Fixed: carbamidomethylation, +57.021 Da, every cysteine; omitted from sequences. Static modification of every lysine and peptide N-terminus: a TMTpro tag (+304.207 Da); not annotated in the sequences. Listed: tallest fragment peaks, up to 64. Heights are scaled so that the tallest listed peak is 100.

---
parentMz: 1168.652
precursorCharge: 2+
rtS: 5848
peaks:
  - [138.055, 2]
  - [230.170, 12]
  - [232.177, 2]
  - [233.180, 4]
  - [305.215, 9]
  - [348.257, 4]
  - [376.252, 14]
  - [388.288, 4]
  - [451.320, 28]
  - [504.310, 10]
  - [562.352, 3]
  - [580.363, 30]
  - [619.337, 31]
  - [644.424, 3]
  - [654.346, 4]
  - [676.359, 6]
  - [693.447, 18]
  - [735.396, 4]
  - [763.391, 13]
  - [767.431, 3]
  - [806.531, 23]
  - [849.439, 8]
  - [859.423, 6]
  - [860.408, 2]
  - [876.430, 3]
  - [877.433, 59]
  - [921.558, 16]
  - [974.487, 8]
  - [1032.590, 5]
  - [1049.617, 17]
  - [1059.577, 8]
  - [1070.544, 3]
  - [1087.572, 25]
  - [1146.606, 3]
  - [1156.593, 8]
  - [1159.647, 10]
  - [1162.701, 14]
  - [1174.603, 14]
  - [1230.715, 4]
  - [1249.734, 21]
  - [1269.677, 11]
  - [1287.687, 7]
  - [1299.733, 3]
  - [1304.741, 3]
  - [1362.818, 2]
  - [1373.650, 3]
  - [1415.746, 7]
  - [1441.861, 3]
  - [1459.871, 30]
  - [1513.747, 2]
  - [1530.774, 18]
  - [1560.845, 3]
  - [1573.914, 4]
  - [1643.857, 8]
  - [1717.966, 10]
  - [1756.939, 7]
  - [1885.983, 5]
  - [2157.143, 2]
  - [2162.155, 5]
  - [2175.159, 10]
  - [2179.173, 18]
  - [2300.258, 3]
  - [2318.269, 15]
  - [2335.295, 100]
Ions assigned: {"y1": 451.320, "y2": 580.363, "y3": 693.447, "y4": 806.531, "y5": 921.558, "y6": 1049.617, "y7": 1162.701, "y8": 1249.734, "y9": 1362.818, "y10": 1459.871, "y11": 1573.914, "y13": 1717.966, "b1": 376.252, "b2": 504.310, "b3": 619.337, "b4": 676.359, "b5": 763.391, "b6": 877.433, "b7": 974.487, "b8": 1087.572, "b9": 1174.603, "b10": 1287.687, "b11": 1415.746, "b12": 1530.774, "b13": 1643.857, "b14": 1756.939, "b15": 1885.983, "y2-H2O": 562.352, "y6-NH3": 1032.590, "y10-H2O": 1441.861, "b6-H2O": 859.423, "b6-NH3": 860.408, "b8-NH3": 1070.544, "b9-H2O": 1156.593, "b10-H2O": 1269.677, "b12-NH3": 1513.747, "a1": 348.257, "a5": 735.396, "a6": 849.439, "a8": 1059.577, "a9": 1146.606, "precursor-H2O^2": 1159.647, "int. PLSLQD": 654.346, "cleaved tag": 305.215}
Sequences that fit:
1. AQDGSNPLSLQDLIEK (almost certain, 99%)
Modified residues: only the fixed ones; Chemical formula: C89[13C]14H172N22[15N]4O34; Bond coverage: 15 of 15; From protein: Protein transport protein Sec31A (Sec31a, Q9Z2Q1); Position in protein: 708-723; Protein's organism: Rattus norvegicus; Stretches of unproven order: none

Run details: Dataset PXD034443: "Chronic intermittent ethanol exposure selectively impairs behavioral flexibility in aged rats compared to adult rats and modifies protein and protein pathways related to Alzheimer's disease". This one is from Rattus norvegicus. Sample conditions: material: hippocampus; time: young adult (8 weeks old at start); tmt mix: ethanol gavage and water gavage rats; fraction: 2. Protein digestion was performed with trypsin. Acquisition instrument: Q Exactive HF.